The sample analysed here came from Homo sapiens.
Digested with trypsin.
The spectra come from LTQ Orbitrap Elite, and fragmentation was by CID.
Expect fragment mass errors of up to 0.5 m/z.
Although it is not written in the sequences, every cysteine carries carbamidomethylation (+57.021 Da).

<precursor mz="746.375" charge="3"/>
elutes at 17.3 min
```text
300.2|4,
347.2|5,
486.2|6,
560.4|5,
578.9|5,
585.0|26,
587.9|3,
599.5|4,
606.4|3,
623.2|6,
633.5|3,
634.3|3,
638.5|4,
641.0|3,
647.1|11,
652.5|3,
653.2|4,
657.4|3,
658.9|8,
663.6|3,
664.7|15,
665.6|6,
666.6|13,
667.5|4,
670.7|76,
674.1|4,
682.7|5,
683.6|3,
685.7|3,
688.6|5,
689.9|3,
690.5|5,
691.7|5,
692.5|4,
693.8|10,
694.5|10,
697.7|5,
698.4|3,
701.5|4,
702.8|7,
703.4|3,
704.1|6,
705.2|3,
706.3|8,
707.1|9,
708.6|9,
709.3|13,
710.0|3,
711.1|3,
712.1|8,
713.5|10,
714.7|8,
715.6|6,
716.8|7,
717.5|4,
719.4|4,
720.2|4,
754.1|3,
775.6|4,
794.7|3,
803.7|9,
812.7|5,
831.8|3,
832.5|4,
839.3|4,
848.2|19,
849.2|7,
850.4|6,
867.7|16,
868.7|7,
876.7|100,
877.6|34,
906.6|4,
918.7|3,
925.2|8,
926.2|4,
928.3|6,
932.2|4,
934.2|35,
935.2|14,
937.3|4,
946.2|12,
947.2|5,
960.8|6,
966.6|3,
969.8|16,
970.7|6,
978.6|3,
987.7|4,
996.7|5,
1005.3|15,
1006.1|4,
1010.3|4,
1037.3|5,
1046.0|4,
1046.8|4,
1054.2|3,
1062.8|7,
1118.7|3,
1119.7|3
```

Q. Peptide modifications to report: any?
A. None to report.

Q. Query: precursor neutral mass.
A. The value is 2236.103 Da, the product of (m/z − 1.00728) and 3.

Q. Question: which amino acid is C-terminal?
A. Lysine, symbol K.

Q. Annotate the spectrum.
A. 347.2 (y3+), 599.5 (y5+), 1118.7 (y10+), 666.6 (y12++), 848.2 (y15++), 876.7 (y16++), 585.0 (y16+++), 934.2 (y17++), 969.8 (y18++), 647.1 (y18+++), 1005.3 (y19++), 670.7 (y19+++), 486.2 (b5+), 1119.7 (b11+), 946.2 (b18++), 867.7 (y16-H2O++)

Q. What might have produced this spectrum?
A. LDAADGPEHGRPATHLHDTVK
Reliability: confident, 99%

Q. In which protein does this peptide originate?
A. Mastermind-like protein 1 (MAML1, Q92585), residues 92 to 112.

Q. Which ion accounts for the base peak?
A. Assignment for m/z 876.7: y16++, i.e. the last 16 residues (GPEHGRPATHLHDTVK), charge 2+.

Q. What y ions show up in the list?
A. y3, y5, y10, y12, y15, y16, y17, y18 and y19.